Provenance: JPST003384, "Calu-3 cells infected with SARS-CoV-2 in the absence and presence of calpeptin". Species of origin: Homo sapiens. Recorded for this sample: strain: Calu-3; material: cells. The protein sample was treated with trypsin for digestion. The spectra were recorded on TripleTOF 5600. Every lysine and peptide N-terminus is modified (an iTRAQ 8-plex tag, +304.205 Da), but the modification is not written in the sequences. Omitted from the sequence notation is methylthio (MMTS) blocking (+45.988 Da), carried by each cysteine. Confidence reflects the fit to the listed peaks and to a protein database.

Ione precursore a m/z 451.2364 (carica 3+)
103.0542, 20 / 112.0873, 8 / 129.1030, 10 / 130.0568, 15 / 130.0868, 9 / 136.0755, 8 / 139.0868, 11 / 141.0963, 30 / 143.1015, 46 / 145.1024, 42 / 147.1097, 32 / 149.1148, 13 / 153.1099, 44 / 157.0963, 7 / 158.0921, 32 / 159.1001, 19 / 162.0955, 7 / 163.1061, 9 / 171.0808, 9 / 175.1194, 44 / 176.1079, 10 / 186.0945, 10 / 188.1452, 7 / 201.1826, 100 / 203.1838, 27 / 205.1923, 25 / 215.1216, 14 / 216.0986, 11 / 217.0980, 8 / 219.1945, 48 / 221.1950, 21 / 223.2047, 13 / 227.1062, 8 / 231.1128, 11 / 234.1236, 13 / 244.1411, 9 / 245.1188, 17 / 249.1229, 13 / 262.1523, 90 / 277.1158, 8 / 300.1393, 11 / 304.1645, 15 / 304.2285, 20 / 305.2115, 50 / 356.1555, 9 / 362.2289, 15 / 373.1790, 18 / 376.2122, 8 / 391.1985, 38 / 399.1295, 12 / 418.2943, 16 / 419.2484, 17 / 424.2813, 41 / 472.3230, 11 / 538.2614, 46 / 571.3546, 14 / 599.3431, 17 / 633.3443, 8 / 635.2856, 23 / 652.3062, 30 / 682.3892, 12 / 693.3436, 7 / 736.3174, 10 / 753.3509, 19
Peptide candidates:
  FFTNFESR 99%
Calculated monoisotopic mass: 1350.6875 Da
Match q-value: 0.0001
Source protein: Pyridoxine-5'-phosphate oxidase (PNPO, Q9NVS9)
Species: Homo sapiens
Precursor neutral mass: 1350.687 Da
Residues whose order the peaks leave open: F1-F2
Explained peaks:
175.1194,y1
262.1523,y2
391.1985,y3
538.2614,y4
652.3062,y5
753.3509,y6
599.3431,b2
158.0921,y1-NH3
244.1411,y2-H2O
373.1790,y3-H2O
635.2856,y5-NH3
736.3174,y6-NH3
682.3892,b3-H2O
424.2813,a1
571.3546,a2
112.0873,Imm-R-NH3
305.2115,whole tag